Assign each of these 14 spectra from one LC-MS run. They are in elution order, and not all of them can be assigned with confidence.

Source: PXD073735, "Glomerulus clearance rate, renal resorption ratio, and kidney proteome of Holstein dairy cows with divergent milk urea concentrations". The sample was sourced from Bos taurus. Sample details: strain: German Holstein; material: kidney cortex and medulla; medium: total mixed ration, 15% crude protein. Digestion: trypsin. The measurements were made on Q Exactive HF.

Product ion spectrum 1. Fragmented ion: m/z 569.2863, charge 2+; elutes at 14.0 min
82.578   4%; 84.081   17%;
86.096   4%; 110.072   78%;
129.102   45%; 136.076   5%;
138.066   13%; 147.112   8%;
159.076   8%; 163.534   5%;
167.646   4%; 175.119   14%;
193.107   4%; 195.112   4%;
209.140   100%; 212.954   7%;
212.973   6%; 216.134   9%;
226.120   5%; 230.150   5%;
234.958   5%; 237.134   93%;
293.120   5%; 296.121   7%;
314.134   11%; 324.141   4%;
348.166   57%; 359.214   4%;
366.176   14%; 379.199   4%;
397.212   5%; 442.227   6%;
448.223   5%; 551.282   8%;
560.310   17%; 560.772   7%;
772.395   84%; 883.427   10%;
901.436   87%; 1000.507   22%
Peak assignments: y1 at 175.119; y5 at 560.310; y7 at 772.395; y8 at 901.436; y9 at 1000.507; b2 at 237.134; b3 at 366.176; y8-H2O at 883.427; b3-H2O at 348.166; a2 at 209.140; p-NH3++ at 560.772; Imm-H at 110.072
Possible identities:
  HVEPDNTAVR, near certain
Formula: C47H76N16O17 | Error: +0.5 ppm | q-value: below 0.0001 | Source protein: Hydroxyacylglutathione hydrolase, mitochondrial (HAGH, Q3B7M2) | Location: 233-242 | Measured neutral mass: 1136.558 Da | Order not shown by the fragments: P4-D5, N6-V9

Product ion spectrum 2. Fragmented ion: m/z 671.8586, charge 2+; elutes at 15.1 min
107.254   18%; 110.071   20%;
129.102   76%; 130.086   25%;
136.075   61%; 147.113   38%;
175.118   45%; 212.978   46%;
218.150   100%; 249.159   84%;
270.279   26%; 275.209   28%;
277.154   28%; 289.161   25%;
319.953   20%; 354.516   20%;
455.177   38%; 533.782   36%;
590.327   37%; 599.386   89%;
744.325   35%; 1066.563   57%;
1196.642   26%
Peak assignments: y1 at 147.113; y2 at 275.209; y5 at 599.386; y10 at 1066.563; y10++ at 533.782; y11++ at 590.327; b2 at 277.154; b7 at 744.325; y1-H2O at 129.102; y1-NH3 at 130.086; a2 at 249.159; Imm-H at 110.071; Imm-Y at 136.075
Possible identities:
  YLGGTHDPVQKK, very likely
Formula: C60H95N17O18 | Error: -1.1 ppm | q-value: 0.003 | Source protein: Carboxylic ester hydrolase (BREH1, F6RL89) | Location: 403-414 | Measured neutral mass: 1341.703 Da | Order not shown by the fragments: G3-D7, P8-Q10

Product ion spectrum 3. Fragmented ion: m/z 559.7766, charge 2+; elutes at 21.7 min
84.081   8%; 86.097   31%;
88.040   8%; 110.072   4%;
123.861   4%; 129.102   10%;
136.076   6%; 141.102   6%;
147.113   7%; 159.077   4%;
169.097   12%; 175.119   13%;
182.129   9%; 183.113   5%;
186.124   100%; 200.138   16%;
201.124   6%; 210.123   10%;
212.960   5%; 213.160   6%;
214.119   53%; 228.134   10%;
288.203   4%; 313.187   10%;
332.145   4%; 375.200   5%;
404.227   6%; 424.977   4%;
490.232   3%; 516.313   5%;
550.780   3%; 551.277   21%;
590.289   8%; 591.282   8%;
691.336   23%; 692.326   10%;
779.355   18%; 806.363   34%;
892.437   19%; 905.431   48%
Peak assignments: y1 at 175.119; y4 at 404.227; y6 at 590.289; y7 at 691.336; y8 at 806.363; y9 at 905.431; b2 at 214.119; b3 at 313.187; a2 at 186.124; internal-TG at 159.077; Imm-D at 88.040
Possible identities:
  NVVDTGEAASR, near certain
Formula: C44H75N15O19 | Error: +2.0 ppm | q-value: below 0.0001 | Source protein: Tensin-1 (TNS1, Q9GLM4) | Location: 86-96 | Measured neutral mass: 1117.539 Da | Order not shown by the fragments: N1-V2, G6-E7, A8-S10

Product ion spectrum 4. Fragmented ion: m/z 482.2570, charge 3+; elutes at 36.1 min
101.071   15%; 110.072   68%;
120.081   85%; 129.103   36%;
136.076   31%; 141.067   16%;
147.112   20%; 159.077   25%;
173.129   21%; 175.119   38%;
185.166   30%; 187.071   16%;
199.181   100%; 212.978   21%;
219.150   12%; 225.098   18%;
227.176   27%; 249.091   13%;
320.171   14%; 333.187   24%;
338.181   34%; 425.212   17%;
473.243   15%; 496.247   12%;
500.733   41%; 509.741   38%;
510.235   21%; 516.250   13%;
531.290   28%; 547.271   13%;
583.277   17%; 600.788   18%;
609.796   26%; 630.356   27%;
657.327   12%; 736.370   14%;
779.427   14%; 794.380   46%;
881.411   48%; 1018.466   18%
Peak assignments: y1 at 175.119; y3 at 333.187; y4 at 496.247; y5 at 583.277; y7 at 794.380; y8 at 881.411; y9 at 1018.466; y9++ at 509.741; y11++ at 609.796; b2 at 227.176; y9-H2O++ at 500.733; y11-H2O++ at 600.788; y12-H2O++ at 657.327; a2 at 199.181; internal-GT-H2O at 141.067; internal-GT at 159.077; internal-HS at 225.098; internal-SLH-H2O at 320.171; internal-SLH at 338.181; internal-SLHS at 425.212; Imm-H at 110.072; Imm-Y at 136.076
Possible identities:
  LLSLHSPNSYGTR, near certain
Formula: C63H101N19O20 | Error: +1.5 ppm | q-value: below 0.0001 | Source protein: Neurobeachin like 1 (NBEAL1, G3N3Y1) | Location: 2008-2020 | Measured neutral mass: 1443.749 Da | Order not shown by the fragments: S3-L4, P7-N8, G11-T12

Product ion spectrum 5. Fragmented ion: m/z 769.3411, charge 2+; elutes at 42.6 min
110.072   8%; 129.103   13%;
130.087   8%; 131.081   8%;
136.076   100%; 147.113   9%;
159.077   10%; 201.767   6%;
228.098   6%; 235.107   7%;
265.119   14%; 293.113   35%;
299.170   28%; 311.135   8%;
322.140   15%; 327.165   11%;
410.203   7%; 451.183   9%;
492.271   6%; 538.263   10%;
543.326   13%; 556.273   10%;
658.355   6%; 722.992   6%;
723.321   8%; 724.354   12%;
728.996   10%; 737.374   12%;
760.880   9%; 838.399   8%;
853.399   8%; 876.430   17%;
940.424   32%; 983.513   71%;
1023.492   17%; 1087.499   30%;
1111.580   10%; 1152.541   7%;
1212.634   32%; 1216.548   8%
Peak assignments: y1 at 147.113; y6 at 724.354; y7 at 853.399; y8 at 940.424; y9 at 1087.499; y10 at 1216.548; b2 at 159.077; b3 at 322.140; b4 at 451.183; y1-H2O at 129.103; y1-NH3 at 130.087; y8-CH4SO at 876.430; y10-CH4SO at 1152.541; a2 at 131.081; Imm-Y at 136.076
Possible identities:
  SAYEFSETESM[+15.9949]LK, near certain
Formula: C66H100N14O26S | Error: +1.5 ppm | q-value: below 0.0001 | Source protein: Leukotriene A-4 hydrolase (LTA4H, Q3SZH7) | Location: 231-243 | Measured neutral mass: 1536.668 Da | Order not shown by the fragments: S1-A2, T8-L12

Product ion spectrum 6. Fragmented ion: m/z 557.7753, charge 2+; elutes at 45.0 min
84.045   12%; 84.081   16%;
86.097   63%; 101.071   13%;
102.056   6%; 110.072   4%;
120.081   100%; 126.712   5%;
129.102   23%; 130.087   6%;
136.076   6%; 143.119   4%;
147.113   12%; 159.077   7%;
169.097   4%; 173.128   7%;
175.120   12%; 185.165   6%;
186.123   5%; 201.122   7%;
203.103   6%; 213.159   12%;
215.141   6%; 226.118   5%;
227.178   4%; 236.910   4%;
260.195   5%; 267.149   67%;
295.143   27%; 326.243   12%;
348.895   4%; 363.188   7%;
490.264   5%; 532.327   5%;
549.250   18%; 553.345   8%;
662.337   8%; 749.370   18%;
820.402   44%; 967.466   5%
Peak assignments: y1 at 147.113; y3 at 363.188; y5 at 549.250; y6 at 662.337; y7 at 749.370; y8 at 820.402; y9 at 967.466; b2 at 295.143; y1-H2O at 129.102; y1-NH3 at 130.087; a2 at 267.149; internal-AS at 159.077; internal-SI-CO at 173.128; internal-SI at 201.122; Imm-E-H2O at 84.045; Imm-K-NH3 at 84.081; Imm-L/I at 86.097; Imm-E at 102.056; Imm-F at 120.081
Possible identities:
  FFASIGESEK, near certain
Formula: C51H75N11O17 | Error: +1.6 ppm | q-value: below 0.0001 | Source protein: Dysferlin (DYSF, A6QQP7) | Location: 1508-1517 | Measured neutral mass: 1113.536 Da | Order not shown by the fragments: G6-E7, S8-E9

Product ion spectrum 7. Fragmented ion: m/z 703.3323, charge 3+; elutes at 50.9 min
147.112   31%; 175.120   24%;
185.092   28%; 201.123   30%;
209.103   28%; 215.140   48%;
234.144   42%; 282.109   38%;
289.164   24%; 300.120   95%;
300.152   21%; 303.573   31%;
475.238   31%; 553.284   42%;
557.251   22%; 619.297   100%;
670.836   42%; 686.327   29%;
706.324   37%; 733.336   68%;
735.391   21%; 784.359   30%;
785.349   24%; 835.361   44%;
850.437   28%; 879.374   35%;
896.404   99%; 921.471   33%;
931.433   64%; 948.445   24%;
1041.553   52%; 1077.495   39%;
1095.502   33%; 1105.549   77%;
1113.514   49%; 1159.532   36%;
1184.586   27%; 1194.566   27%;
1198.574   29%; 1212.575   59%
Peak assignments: y1 at 175.120; y3 at 289.164; y4 at 475.238; y6 at 619.297; y7 at 733.336; y8 at 896.404; b3 at 300.152; b10 at 1113.514; b11 at 1212.575; y8-NH3 at 879.374; b10-H2O at 1095.502; b11-H2O at 1194.566; a2 at 215.140; a11 at 1184.586
Possible identities:
  ELGLREENDGVYNGSWGGR, very likely
Formula: C89H134N28O32 | Error: +1.5 ppm | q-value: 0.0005 | Source protein: Alpha-aminoadipic semialdehyde dehydrogenase (ALDH7A1, Q2KJC9) | Location: 44-62 | Measured neutral mass: 2106.975 Da | Order not shown by the fragments: E1-G3, L4-G10, G14-S15

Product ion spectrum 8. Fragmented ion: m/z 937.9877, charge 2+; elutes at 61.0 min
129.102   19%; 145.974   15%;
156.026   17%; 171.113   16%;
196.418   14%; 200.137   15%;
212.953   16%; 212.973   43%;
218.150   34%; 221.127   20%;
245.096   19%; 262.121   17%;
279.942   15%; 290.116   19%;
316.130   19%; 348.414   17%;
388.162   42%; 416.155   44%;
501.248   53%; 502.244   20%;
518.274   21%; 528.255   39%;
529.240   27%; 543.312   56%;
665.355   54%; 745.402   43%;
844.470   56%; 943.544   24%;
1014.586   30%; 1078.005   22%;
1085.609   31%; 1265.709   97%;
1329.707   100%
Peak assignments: y2 at 218.150; y5 at 543.312; y7 at 745.402; y8 at 844.470; y9 at 943.544; y10 at 1014.586; y11 at 1085.609; y13 at 1329.707; y13++ at 665.355; b2 at 171.113; y1-H2O at 129.102; y13-CH4SO at 1265.709; b6-H2O at 528.255; b6-NH3 at 529.240; a3 at 200.137; internal-PM[+15.9949] at 245.096; internal-M[+15.9949]AA at 290.116; internal-PM[+15.9949]A at 316.130
Possible identities:
  GIGNGFPM[+15.9949]AAVVTTPDIAK, near certain
Formula: C83H135N21O26S | Error: +0.0 ppm | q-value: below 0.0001 | Source protein: Alanine--glyoxylate aminotransferase 2, mitochondrial (AGXT2, Q17QF0) | Location: 351-369 | Measured neutral mass: 1873.961 Da | Order not shown by the fragments: G1-I2, G3-F6, P7-M8, P15-I17, A18-K19

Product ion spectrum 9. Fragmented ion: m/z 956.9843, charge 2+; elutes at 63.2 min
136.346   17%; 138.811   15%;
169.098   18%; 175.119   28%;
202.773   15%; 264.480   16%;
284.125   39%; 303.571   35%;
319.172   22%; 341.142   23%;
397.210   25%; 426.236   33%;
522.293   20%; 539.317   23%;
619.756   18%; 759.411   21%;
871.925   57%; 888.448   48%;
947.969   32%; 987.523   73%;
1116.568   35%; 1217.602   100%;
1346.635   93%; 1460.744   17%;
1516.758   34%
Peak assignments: y1 at 175.119; y3 at 319.172; y8 at 759.411; y9 at 888.448; y10 at 987.523; y11 at 1116.568; y12 at 1217.602; y13 at 1346.635; y15 at 1516.758; y17++ at 871.925; b4 at 397.210; p-H2O++ at 947.969; internal-GPE at 284.125
Possible identities:
  IGPEGLETEVENGGVLGSR, near certain
Formula: C80H133N23O31 | Error: +0.1 ppm | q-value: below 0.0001 | Source protein: Pyruvate kinase (PKLR, A0AAA9SCU3) | Location: 231-249 | Measured neutral mass: 1911.954 Da | Order not shown by the fragments: I1-G2, P3-E4, G5-L6, N12-L16, G17-S18

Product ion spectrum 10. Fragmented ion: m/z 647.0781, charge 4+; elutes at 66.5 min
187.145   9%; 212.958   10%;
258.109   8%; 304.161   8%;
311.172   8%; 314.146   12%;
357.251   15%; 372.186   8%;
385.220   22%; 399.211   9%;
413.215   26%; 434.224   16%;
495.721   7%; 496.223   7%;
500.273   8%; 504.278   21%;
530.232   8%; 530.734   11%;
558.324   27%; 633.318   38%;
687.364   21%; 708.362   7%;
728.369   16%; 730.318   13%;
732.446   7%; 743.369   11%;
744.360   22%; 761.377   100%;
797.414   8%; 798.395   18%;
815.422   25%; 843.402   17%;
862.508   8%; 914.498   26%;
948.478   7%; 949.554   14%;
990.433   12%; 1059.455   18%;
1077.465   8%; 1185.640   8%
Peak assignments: y3 at 357.251; y6 at 558.324; y7 at 687.364; y8 at 815.422; y9 at 914.498; y12 at 1185.640; y16++ at 797.414; b5 at 314.146; b6 at 413.215; b9 at 728.369; y8-NH3 at 798.395; y8-H2O++ at 399.211; a6 at 385.220
Possible identities:
  AGGAGVPAFYTSTGYGTLVQEGGSPIK, very likely
Formula: C116H177N29O38 | Error: +0.9 ppm | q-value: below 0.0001 | Source protein: Succinyl-CoA:3-ketoacid-coenzyme A transferase (OXCT1, A0A3Q1LIX4) | Location: 147-173 | Measured neutral mass: 2584.283 Da | Order not shown by the fragments: A1-G5, P7-F9, Y10-T11, S12-Y15, G16-L18, G22-S24, P25-K27

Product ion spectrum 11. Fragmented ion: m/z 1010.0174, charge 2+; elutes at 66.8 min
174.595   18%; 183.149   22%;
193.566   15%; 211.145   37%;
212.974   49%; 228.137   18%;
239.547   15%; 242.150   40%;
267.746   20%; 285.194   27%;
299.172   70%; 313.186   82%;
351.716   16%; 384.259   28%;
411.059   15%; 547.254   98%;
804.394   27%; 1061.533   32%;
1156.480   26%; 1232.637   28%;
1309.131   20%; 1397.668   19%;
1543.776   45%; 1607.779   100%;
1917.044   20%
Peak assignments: y4 at 547.254; y13 at 1607.779; y13++ at 804.394; b3 at 242.150; b4 at 313.186; y13-CH4SO at 1543.776; a4 at 285.194; internal-PL-CO at 183.149; internal-PL at 211.145; internal-IQG at 299.172
Possible identities:
  AIGAVPLIQGEYM[+15.9949]IPC[+71.0371]EK, very likely
Formula: C90H147N21O27S2 | Error: -0.7 ppm | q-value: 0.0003 | Measured neutral mass: 2018.020 Da | Order not shown by the fragments: A1-G3, P6-I14, P15-K18

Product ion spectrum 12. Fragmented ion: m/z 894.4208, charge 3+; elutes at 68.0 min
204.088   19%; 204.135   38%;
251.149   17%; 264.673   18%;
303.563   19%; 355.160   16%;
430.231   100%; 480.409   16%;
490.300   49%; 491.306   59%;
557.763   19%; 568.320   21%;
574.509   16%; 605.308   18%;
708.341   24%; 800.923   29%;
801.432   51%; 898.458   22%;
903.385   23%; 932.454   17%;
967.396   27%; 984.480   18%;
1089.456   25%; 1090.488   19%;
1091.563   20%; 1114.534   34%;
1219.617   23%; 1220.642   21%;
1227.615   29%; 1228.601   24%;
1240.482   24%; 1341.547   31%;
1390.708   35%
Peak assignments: y2 at 204.135; y4 at 430.231; y8 at 967.396; y10 at 1240.482; y11 at 1341.547; b9 at 898.458; b11 at 1114.534; b11++ at 557.763; b12 at 1227.615; y8-CH4SO at 903.385; y9-CH4SO at 1089.456; b12-H2O++ at 605.308
Possible identities:
  LDKPSGNSVSEIITSWM[+15.9949]ENM[+15.9949]PEGK, very likely
Formula: C113H181N29O42S2 | Error: +1.7 ppm | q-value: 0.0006 | Source protein: Amino acid transporter heavy chain SLC3A1 (SLC3A1, Q3SZF7) | Location: 416-439 | Measured neutral mass: 2680.241 Da | Order not shown by the fragments: L1-V9, S10-E11, S15-W16, M17-M20, P21-E22, G23-K24

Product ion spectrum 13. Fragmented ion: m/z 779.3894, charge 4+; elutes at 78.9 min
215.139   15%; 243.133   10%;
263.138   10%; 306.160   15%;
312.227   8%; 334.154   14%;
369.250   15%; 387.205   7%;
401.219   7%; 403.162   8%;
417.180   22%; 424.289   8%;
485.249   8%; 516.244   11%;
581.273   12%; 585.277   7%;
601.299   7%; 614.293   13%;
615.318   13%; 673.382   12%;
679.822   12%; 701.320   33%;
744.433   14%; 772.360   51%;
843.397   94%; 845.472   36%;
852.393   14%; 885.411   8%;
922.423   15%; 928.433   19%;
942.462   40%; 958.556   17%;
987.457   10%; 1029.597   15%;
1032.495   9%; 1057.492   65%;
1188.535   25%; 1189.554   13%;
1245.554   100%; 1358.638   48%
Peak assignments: y6 at 673.382; y7 at 744.433; y8 at 845.472; y9 at 958.556; y10 at 1029.597; b2 at 243.133; a2 at 215.139
Possible identities:
  LEDTLWTGLTDTHVQMPM[+15.9949]AITAENLAVK, long shot
  LEDTLWTGLTDTHVQM[+15.9949]PMAITAENLAVK, long shot
Same sequence; the site is what is uncertain.
Measured neutral mass: 3113.528 Da
Probable co-eluting peptide: VVIGMDVAASEFYR (2+), giving b3 at 312.227; b4 at 369.250; y3 at 485.249; y4 at 614.293; b6 at 615.318; y5 at 701.320; y6 at 772.360; y7 at 843.397; y8 at 942.462; y9 at 1057.492; y10 at 1188.535; y11 at 1245.554; y12 at 1358.638

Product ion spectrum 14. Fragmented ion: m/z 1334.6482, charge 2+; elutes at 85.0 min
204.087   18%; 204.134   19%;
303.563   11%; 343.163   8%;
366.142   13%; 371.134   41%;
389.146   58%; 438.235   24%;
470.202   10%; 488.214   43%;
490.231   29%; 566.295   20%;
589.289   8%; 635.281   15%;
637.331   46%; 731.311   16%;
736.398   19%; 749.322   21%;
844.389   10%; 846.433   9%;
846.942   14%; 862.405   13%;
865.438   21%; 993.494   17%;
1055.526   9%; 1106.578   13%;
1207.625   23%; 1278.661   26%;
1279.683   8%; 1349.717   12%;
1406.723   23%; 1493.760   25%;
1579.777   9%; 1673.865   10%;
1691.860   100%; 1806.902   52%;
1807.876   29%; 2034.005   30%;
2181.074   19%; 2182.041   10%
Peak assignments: y2 at 204.134; y4 at 438.235; y5 at 566.295; y6 at 637.331; y7 at 736.398; y8 at 865.438; y9 at 993.494; y10 at 1106.578; y11 at 1207.625; y12 at 1278.661; y13 at 1349.717; y14 at 1406.723; y15 at 1493.760; y17 at 1691.860; y17++ at 846.433; y18 at 1806.902; y21 at 2034.005; y22 at 2181.074; b3 at 389.146; b4 at 488.214; b5 at 635.281; b7 at 749.322; b8 at 862.405; y17-H2O at 1673.865; b3-H2O at 371.134; b4-H2O at 470.202; b7-H2O at 731.311; b8-H2O at 844.389; internal-GGID at 343.163; y17++ isotope at 846.942
Possible identities:
  DSWVFGGIDPTSGAATLQEVAQSFGK, near certain
Formula: C119H178N30O40 | Error: +0.1 ppm | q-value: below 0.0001 | Source protein: N-acetylated-alpha-linked acidic dipeptidase 2 (NAALAD2, A0AAA9TAD7) | Location: 369-394 | Measured neutral mass: 2667.282 Da | Order not shown by the fragments: D1-W3, P10-T11, S23-F24, G25-K26